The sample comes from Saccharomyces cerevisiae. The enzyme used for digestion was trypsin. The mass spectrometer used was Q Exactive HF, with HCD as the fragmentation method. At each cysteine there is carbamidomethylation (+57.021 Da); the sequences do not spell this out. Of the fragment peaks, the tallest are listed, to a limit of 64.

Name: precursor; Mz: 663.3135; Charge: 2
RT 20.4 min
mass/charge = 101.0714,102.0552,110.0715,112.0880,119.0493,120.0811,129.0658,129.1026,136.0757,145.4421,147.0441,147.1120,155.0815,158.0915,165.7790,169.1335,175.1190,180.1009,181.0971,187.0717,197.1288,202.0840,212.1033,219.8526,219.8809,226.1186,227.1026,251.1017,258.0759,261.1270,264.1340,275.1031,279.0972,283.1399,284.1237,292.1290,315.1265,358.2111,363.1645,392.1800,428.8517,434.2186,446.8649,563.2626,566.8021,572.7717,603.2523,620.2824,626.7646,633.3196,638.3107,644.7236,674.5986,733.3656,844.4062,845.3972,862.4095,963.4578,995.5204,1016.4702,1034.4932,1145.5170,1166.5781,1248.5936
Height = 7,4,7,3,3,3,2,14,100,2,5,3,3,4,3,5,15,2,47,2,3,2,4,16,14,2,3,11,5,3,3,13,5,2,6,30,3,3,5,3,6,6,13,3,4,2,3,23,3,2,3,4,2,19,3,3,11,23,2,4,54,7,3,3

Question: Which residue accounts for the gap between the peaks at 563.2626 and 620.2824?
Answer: The match is glycine (G): gap 57.0198, residue mass 57.0215.

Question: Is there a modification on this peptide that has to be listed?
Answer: None.

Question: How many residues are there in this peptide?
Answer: 11 residues long.

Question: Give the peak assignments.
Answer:
  136.0757 Y immonium
  1034.4932 y9
  292.1290 b2
  620.2824 y5
  963.4578 y8
  733.3656 y6
  175.1190 y1
  275.1031 b2-NH3
  862.4095 y7
  1145.5170 y10-NH3
  101.0714 Q immonium
  434.2186 y3
  363.1645 b3
  102.0552 E immonium
  158.0915 y1-NH3
  603.2523 y5-NH3
  112.0880 R-NH3 immonium
  563.2626 y4
  844.4062 y7-H2O
  264.1340 a2
  572.7717 y10-H2O 2+
  187.0717 internal GE

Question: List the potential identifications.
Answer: YQATELGEQMR
Estimated confidence: 99%

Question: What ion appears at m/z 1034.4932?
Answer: mz=1034.4932; ion=y9; description=the last 9 residues (ATELGEQMR), charge 1+